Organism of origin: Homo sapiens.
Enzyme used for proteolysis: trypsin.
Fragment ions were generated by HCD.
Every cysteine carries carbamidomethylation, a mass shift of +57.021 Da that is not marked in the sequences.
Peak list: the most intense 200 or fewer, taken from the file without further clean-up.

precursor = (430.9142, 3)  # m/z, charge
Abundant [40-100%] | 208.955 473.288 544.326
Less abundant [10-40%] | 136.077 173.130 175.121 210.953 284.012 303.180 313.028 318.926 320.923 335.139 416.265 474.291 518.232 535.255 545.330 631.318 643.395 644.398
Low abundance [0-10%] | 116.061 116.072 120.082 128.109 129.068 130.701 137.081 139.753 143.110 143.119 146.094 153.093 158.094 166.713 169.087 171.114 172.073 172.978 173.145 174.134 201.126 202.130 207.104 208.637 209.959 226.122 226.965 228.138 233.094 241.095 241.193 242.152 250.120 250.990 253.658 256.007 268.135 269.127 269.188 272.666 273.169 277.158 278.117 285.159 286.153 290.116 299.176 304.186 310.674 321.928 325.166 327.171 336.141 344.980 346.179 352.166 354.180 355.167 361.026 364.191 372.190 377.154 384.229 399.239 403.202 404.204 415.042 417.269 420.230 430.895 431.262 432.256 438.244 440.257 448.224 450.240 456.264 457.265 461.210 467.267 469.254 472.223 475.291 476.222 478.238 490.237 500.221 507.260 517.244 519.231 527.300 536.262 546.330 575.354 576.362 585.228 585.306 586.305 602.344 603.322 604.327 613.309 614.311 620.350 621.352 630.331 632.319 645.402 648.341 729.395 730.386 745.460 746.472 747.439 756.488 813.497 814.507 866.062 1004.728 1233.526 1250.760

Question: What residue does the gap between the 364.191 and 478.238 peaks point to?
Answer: The residue matching the gap of 114.047 is asparagine (N), residue mass 114.043.

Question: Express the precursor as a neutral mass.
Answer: Taking the proton mass 1.00728 off the m/z and then multiplying by 3 gives 1289.721 Da.

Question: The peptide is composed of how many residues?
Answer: Residue count: 12.

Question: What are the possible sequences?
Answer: SLYNGLVAGLQR (prob. 0.99)

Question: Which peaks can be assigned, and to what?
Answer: 129.068 int AG; 136.077 imm(Y); 137.081 imm(Y) 13C; 143.119 int GL-CO; 158.094 y1-NH3; 171.114 int GL; 172.073 int NG; 173.130 a2; 174.134 a2 13C; 175.121 y1; 201.126 b2; 202.130 b2 13C; 208.637 y3²⁺; 228.138 int VAG; 242.152 int LQ; 250.120 int YN-CO; 272.666 y5²⁺; 273.169 y5²⁺ 13C; 277.158 int LY; 278.117 int YN; 285.159 int NGL; 286.153 y2-NH3; 299.176 int GLQ; 303.180 y2; 304.186 y2 13C; 335.139 int YNG; 336.141 int YNG 13C; 346.179 b3-H2O; 364.191 b3; 384.229 int NGLV; 399.239 y3-NH3; 416.265 y3; 417.269 y3 13C; 448.224 int LYNG; 450.240 a4; 456.264 y4-NH3; 457.265 y4-NH3 13C; 461.210 b4-NH3; 473.288 y4; 474.291 y4 13C; 475.291 y4 13C2; 478.238 b4; 507.260 a5; 517.244 b5-H2O; 518.232 b5-NH3; 519.231 b5-NH3 13C; 527.300 y5-NH3; 535.255 b5; 536.262 b5 13C; 544.326 y5; 545.330 y5 13C; 546.330 y5 13C2; 620.350 a6; 621.352 a6 13C; 630.331 b6-H2O; 631.318 b6-NH3; 632.319 b6-NH3 13C; 643.395 y6; 644.398 y6 13C; 645.402 y6 13C2; 648.341 b6; 729.395 b7-H2O; 730.386 b7-NH3; 756.488 y7; 813.497 y8; 814.507 y8 13C

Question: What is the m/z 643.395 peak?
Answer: Ion: y6. m/z: 643.395. Corresponds to the last 6 residues (VAGLQR), charge 1+.

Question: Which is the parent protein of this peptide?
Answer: Dicarboxylate carrier SLC25A8 (UCP2, P55851), residues 77 to 88.

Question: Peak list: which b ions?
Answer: b2, b3, b4, b5 and b6.